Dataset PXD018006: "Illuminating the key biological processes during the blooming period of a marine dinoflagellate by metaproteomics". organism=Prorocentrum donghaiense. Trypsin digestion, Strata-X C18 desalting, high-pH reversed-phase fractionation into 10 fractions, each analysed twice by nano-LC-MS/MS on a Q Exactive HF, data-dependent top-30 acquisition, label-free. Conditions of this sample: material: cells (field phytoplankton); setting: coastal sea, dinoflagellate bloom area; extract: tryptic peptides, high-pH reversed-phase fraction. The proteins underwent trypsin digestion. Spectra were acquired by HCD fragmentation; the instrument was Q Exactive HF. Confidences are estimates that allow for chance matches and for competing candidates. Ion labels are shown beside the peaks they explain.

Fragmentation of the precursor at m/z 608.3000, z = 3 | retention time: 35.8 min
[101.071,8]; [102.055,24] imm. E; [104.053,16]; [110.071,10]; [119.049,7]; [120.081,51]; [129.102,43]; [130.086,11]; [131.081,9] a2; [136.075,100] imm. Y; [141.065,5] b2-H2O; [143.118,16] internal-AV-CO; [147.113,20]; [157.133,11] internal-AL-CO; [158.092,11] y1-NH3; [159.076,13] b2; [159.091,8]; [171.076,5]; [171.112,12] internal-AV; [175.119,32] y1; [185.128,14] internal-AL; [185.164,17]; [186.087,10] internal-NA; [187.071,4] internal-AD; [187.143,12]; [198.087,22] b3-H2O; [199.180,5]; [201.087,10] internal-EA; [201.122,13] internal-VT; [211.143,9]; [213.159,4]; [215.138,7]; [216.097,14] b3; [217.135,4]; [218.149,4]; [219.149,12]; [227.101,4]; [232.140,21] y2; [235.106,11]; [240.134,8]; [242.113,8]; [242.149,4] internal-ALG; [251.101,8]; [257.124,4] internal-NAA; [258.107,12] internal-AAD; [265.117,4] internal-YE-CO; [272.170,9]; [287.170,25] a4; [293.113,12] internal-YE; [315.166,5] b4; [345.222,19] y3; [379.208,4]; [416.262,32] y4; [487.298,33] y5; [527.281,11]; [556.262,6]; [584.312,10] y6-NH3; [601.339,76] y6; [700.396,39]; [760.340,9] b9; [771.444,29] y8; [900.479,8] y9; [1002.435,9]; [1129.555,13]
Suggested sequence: ASGVTSAADYEAVNAALGR (99%)
Elemental formula: C76H123N23O29
Monoisotopic mass: 1821.8857 Da
Bonds covered: 12 of 18
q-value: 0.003
Source protein: Peridinin-chlorophyll a-binding protein (PCP, A0A2U8YM09)